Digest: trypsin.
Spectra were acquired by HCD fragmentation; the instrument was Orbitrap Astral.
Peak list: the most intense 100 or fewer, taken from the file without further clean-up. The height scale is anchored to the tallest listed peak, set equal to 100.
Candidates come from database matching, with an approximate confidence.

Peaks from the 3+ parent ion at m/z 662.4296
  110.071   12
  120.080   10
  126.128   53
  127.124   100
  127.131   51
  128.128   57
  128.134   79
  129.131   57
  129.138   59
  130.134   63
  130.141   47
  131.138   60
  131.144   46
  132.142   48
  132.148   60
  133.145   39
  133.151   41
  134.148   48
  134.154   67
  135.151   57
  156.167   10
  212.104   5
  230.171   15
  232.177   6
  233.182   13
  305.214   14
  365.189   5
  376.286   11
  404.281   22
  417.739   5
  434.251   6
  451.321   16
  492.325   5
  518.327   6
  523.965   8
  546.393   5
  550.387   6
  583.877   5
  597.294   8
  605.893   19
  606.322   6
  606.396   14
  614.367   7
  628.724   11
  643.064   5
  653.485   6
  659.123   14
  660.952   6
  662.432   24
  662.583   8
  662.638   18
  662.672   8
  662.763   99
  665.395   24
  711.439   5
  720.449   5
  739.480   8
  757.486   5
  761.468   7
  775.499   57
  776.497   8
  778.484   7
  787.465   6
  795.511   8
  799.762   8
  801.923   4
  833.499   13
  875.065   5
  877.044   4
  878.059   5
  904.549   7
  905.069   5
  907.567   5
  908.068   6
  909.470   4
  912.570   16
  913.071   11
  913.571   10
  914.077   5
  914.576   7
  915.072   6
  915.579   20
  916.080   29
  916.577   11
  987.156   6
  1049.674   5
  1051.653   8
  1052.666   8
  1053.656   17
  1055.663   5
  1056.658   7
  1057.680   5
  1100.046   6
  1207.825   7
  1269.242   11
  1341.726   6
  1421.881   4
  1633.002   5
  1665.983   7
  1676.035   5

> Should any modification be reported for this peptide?
Yes, the peptide carries a TMTpro tag on the N-terminus, a TMTpro tag on K5 and a TMTpro tag on K9.

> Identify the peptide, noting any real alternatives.
(tmtpro)-VNFLK(tmtpro)PNLK(tmtpro)
Certainty: near certain

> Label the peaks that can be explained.
120.080 immonium F | 126.128 reporter | 127.124 reporter | 127.131 reporter | 128.128 reporter | 128.134 reporter | 129.131 reporter | 129.138 reporter | 130.134 reporter | 130.141 reporter | 131.138 reporter | 131.144 reporter | 132.142 reporter | 132.148 reporter | 133.145 reporter | 133.151 reporter | 134.148 reporter | 134.154 reporter | 135.151 reporter | 305.214 intact tag | 376.286 a1 | 404.281 b1 | 451.321 y1 | 518.327 b2 | 546.393 y2-18 | 605.893 b5^2 | 606.396 b5^2 M+1 | 662.432 precursor^3 | 665.395 b3 | 711.439 b7^2 | 757.486 y4-18 | 775.499 y4 | 776.497 y4 M+1 | 778.484 b4 | 1421.881 b7